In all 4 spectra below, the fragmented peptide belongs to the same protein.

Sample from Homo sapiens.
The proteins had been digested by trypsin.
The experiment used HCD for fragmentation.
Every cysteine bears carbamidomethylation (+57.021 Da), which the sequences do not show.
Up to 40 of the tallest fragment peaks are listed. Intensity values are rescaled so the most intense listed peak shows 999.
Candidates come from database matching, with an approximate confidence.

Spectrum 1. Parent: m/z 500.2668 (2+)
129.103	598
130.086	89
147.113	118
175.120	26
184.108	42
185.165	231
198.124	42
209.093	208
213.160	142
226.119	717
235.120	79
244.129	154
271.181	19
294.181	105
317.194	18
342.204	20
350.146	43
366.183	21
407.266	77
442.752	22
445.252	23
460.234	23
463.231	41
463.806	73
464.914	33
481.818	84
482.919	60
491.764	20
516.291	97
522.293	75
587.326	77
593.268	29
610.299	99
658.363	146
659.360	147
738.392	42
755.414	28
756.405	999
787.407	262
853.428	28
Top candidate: DKPHN(deam)IFK (confident, 99%)
Peak annotations:
129.103	598	y1-H2O
130.086	89	y1-NH3
147.113	118	y1
175.120	26	unknown
184.108	42	unknown
185.165	231	unknown
198.124	42	unknown
209.093	208	unknown
213.160	142	unknown
226.119	717	b2-H2O
235.120	79	internal PH
244.129	154	b2
271.181	19	unknown
294.181	105	y2
317.194	18	unknown
342.204	20	unknown
350.146	43	internal PHN(deam)
366.183	21	unknown
407.266	77	y3
442.752	22	y7++
445.252	23	unknown
460.234	23	b4-H2O
463.231	41	internal PHN(deam)I
463.806	73	unknown
464.914	33	unknown
481.818	84	unknown
482.919	60	unknown
491.764	20	unknown
516.291	97	unknown
522.293	75	y4
587.326	77	unknown
593.268	29	b5
610.299	99	internal PHN(deam)IF
658.363	146	unknown
659.360	147	unknown
738.392	42	unknown
755.414	28	unknown
756.405	999	y6
787.407	262	unknown
853.428	28	b7

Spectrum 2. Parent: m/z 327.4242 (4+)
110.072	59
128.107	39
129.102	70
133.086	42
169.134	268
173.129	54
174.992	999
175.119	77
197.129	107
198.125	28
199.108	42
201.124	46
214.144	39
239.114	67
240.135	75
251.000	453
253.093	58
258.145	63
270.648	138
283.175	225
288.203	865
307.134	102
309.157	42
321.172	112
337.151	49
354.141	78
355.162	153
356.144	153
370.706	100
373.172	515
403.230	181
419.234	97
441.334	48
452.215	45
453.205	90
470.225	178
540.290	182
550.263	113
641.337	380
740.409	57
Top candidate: KQ(deam)DPPVTHDLR (confident, 99%)
Peak annotations:
110.072	59	imm(H)
128.107	39	unknown
129.102	70	unknown
133.086	42	unknown
169.134	268	internal PV-CO
173.129	54	internal VT-CO
174.992	999	unknown
175.119	77	y1
197.129	107	internal PV
198.125	28	unknown
199.108	42	unknown
201.124	46	internal VT
214.144	39	unknown
239.114	67	internal TH
240.135	75	b2-H2O
251.000	453	unknown
253.093	58	internal HD
258.145	63	b2
270.648	138	y4++
283.175	225	unknown
288.203	865	y2
307.134	102	unknown
309.157	42	unknown
321.172	112	y5++
337.151	49	unknown
354.141	78	internal THD
355.162	153	b3-H2O
356.144	153	b3-NH3
370.706	100	y6++
373.172	515	b3
403.230	181	y3
419.234	97	y7++
441.334	48	unknown
452.215	45	b4-H2O
453.205	90	unknown
470.225	178	b4
540.290	182	y4
550.263	113	internal PVTHD
641.337	380	y5
740.409	57	y6

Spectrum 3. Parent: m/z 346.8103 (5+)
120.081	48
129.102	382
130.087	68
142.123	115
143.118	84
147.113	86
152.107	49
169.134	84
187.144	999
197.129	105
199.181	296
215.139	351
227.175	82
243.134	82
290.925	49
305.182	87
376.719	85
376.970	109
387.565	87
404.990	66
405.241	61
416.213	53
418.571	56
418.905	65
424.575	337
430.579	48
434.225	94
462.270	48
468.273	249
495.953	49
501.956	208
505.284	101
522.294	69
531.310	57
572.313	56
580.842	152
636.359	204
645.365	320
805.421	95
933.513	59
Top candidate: ILTIEVKKGWKEGTK (confident, 99%)
Peak annotations:
120.081	48	unknown
129.102	382	y1-H2O
130.087	68	y1-NH3
142.123	115	unknown
143.118	84	unknown
147.113	86	y1
152.107	49	unknown
169.134	84	unknown
187.144	999	internal LT-CO
197.129	105	internal LT-H2O
199.181	296	a2
215.139	351	internal LT
227.175	82	b2
243.134	82	internal IE
290.925	49	unknown
305.182	87	y3
376.719	85	unknown
376.970	109	unknown
387.565	87	y10+++
404.990	66	unknown
405.241	61	unknown
416.213	53	y4-H2O
418.571	56	unknown
418.905	65	unknown
424.575	337	unknown
430.579	48	y11+++
434.225	94	y4
462.270	48	unknown
468.273	249	y12+++
495.953	49	unknown
501.956	208	y13+++
505.284	101	unknown
522.294	69	unknown
531.310	57	y9++
572.313	56	unknown
580.842	152	y10++
636.359	204	y11-H2O++
645.365	320	y11++
805.421	95	y7
933.513	59	y8

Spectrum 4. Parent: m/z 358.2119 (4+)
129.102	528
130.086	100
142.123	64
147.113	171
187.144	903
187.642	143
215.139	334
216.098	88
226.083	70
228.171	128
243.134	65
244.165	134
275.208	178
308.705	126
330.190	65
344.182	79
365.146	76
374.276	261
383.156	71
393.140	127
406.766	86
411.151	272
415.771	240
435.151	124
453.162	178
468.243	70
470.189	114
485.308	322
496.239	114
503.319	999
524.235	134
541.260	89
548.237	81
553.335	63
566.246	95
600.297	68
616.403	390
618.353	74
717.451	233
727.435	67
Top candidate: NEDKILTIEVKK (confident, 99%)
Peak annotations:
129.102	528	y1-H2O
130.086	100	y1-NH3
142.123	64	unknown
147.113	171	y1
187.144	903	internal LT-CO
187.642	143	y3++
215.139	334	internal LT
216.098	88	a2
226.083	70	b2-H2O
228.171	128	internal VK
243.134	65	internal IE
244.165	134	unknown
275.208	178	y2
308.705	126	y5++
330.190	65	unknown
344.182	79	internal TIE
365.146	76	unknown
374.276	261	y3
383.156	71	unknown
393.140	127	unknown
406.766	86	y7-H2O++
411.151	272	unknown
415.771	240	y7++
435.151	124	unknown
453.162	178	unknown
468.243	70	unknown
470.189	114	b4-NH3
485.308	322	y4-H2O
496.239	114	unknown
503.319	999	y4
524.235	134	unknown
541.260	89	unknown
548.237	81	unknown
553.335	63	unknown
566.246	95	unknown
600.297	68	b5
616.403	390	y5
618.353	74	unknown
717.451	233	y6
727.435	67	unknown

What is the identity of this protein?
DnaJ homolog subfamily B member 1 (DNAJB1, P25685).

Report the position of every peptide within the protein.
KQDPPVTHDLR (159-169), NEDKILTIEVKK (199-210), ILTIEVKKGWKEGTK (203-217), DKPHNIFK (241-248).

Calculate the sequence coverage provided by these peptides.
Together they cover 38 out of 340 residues (11%).